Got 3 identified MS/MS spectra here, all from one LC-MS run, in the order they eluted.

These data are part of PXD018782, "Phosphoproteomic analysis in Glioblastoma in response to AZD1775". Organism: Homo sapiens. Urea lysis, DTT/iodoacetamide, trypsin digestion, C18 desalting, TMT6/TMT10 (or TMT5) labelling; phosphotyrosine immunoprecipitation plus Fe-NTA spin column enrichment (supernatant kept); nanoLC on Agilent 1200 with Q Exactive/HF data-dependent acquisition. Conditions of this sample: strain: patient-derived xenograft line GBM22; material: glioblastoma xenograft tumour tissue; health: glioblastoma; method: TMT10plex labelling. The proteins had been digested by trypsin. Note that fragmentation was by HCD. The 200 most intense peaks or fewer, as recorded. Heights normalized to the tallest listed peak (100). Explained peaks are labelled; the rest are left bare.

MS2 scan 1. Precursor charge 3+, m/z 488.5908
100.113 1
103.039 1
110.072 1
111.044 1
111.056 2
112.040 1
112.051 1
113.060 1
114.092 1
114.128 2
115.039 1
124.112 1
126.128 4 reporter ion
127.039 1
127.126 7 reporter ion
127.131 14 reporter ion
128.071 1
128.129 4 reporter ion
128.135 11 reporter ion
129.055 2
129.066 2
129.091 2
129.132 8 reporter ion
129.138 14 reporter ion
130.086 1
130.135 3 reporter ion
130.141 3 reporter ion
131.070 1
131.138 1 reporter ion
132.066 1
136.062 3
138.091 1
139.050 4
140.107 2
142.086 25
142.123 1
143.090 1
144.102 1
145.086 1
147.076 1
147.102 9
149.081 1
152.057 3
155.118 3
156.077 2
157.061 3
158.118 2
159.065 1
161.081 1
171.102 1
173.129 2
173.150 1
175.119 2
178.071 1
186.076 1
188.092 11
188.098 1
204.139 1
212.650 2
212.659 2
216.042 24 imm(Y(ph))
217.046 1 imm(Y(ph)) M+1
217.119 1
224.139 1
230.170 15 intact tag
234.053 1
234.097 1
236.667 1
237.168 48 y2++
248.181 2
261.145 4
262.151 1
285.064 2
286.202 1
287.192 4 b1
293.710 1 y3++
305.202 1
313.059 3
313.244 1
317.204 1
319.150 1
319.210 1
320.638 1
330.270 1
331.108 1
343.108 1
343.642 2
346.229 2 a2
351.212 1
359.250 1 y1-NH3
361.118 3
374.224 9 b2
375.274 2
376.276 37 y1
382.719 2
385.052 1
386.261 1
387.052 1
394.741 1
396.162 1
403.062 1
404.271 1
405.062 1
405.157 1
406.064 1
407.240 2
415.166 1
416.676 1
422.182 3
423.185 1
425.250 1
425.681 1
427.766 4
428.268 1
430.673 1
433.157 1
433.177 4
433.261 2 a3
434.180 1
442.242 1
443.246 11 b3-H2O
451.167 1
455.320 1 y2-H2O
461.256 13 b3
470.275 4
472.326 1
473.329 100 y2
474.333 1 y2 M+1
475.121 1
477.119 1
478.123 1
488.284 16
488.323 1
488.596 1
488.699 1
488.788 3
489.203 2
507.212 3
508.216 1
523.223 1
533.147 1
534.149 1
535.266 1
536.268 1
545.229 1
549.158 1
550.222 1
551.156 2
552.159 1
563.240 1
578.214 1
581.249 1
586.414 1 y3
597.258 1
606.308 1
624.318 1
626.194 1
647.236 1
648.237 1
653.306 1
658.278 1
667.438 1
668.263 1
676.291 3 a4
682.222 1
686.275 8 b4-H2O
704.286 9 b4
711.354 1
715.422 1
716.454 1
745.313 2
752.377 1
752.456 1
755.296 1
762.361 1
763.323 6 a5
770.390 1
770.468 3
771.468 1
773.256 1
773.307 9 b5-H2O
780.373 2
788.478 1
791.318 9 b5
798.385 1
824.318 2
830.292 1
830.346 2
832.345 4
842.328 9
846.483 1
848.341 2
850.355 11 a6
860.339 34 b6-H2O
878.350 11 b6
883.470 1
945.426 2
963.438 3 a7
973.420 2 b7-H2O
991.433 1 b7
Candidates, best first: {"(tmt)-GSSY(ph)SSIPK(tmt)": "99%"}
Formula: C56[13C]8H105N12[15N]2O22P
Share of listed intensity explained: 61%

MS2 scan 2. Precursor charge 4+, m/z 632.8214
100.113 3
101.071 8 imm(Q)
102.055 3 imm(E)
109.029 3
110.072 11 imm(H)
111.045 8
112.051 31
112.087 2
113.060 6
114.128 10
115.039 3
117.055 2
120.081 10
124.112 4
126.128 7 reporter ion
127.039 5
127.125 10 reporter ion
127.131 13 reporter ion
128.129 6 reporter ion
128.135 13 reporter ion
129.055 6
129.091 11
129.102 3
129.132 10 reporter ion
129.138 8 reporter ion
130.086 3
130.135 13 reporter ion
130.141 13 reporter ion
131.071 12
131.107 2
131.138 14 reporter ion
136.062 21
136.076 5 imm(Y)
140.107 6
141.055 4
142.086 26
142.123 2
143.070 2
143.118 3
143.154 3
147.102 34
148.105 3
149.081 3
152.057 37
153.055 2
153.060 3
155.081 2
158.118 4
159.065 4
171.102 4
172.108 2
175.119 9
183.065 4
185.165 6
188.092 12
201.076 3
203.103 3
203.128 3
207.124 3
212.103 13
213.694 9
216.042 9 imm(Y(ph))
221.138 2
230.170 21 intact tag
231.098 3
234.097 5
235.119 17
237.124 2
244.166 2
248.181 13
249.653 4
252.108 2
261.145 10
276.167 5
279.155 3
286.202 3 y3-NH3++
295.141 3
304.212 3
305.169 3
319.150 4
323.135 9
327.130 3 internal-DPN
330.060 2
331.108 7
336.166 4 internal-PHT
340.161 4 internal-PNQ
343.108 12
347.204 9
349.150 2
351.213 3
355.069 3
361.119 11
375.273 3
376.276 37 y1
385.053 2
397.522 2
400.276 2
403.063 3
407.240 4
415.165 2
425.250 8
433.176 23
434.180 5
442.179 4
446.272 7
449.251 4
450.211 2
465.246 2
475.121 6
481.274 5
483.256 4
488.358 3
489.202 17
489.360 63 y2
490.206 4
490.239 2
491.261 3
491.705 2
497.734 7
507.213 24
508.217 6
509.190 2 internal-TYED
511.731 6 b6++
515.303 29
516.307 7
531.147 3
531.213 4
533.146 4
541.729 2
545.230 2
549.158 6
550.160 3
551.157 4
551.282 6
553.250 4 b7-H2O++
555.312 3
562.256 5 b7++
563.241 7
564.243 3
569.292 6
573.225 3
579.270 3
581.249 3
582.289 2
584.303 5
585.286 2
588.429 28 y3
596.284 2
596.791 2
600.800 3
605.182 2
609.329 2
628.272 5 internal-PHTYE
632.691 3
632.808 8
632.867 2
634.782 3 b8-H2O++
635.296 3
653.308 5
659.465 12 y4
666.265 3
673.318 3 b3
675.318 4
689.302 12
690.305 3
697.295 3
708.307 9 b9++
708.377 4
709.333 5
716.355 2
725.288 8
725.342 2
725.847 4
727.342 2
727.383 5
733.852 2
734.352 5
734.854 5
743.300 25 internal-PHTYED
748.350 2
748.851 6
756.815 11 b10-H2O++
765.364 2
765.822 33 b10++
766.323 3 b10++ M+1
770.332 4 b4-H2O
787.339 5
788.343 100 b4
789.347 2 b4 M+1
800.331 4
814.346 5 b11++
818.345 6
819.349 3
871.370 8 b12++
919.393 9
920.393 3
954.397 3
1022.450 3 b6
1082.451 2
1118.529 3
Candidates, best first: {"(tmt)-TY(ph)VDPHTYEDPNQAVLK(tmt)": "99%"}
Formula: C105[13C]8H173N24[15N]2O37P
Share of listed intensity explained: 38%

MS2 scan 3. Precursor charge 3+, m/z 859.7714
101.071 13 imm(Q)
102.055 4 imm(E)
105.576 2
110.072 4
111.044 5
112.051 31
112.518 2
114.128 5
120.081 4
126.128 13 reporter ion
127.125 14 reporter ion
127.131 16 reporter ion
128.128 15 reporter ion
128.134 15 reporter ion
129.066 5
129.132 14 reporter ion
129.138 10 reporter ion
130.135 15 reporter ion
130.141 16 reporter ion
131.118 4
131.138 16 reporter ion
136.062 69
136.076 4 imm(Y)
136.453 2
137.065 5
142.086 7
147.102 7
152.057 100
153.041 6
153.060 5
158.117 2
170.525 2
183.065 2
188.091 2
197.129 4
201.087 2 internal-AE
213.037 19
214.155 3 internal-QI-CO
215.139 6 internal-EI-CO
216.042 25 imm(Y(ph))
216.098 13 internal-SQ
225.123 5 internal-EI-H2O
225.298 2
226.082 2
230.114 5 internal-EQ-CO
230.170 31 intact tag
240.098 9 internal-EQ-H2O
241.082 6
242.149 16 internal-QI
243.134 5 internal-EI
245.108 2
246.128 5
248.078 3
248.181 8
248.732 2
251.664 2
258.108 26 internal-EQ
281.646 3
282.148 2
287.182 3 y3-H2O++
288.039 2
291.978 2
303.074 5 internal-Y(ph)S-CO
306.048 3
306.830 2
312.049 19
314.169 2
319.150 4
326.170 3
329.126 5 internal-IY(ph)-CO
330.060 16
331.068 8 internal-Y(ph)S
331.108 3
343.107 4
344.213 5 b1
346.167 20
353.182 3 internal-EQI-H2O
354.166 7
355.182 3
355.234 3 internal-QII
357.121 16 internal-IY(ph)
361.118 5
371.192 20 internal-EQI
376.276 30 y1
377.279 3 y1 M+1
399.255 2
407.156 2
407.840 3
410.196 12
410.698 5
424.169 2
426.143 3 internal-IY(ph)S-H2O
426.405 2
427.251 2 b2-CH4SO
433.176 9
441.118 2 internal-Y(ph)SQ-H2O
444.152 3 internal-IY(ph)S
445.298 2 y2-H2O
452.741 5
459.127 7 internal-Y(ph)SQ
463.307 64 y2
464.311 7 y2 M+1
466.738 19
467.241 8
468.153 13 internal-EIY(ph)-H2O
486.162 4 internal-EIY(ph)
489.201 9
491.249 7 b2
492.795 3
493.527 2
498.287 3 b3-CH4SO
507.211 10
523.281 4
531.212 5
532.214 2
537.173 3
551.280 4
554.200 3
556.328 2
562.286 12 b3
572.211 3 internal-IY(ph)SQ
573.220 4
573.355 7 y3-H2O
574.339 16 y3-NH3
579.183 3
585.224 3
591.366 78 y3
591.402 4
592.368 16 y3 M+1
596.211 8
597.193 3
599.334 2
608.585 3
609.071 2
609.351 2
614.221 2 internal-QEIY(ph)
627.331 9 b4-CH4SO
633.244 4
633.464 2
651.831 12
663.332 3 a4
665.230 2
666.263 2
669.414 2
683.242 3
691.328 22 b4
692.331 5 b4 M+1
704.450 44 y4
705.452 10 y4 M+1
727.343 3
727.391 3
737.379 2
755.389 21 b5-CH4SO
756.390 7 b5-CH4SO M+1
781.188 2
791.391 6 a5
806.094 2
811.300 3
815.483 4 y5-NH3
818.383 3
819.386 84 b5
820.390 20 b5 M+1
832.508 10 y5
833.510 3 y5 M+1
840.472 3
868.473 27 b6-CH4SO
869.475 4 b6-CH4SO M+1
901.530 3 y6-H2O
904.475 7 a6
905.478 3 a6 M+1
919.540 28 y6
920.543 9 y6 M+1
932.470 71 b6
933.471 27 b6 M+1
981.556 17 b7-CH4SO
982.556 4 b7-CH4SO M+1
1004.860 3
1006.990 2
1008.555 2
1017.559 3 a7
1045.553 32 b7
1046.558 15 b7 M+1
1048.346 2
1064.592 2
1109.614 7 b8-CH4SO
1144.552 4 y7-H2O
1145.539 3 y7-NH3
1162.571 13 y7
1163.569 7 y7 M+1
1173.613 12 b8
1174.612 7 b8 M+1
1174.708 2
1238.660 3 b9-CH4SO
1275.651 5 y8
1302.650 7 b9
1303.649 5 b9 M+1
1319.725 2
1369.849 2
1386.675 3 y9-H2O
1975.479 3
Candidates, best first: {"(tmt)-NM(ox)AEQIIQEIY(ph)SQIQSK(tmt)": "99%"}
Formula: C103[13C]8H184N25[15N]2O38PS
Share of listed intensity explained: 66%